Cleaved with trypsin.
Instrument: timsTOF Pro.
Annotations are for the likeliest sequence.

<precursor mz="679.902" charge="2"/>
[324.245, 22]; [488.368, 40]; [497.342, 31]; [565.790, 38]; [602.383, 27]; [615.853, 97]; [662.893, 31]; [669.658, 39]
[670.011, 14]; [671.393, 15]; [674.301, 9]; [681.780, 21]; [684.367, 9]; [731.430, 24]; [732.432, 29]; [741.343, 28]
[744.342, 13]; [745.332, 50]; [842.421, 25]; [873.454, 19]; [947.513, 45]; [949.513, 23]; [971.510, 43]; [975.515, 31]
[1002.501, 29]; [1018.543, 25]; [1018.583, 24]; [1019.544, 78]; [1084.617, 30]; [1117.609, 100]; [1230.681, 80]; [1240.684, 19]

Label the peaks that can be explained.
602.383 y5
731.430 y6 +E
947.513 y8 +SE
1018.543 y9 +A
1117.609 y10 +V
1230.681 y11 +L
615.853 y11(2+)
971.510 b9
671.393 p-17(2+)

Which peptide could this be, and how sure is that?
KLVASEEDVIKK
Chance of being right: 0.99

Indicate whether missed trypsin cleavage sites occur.
2, namely after K1 and K11.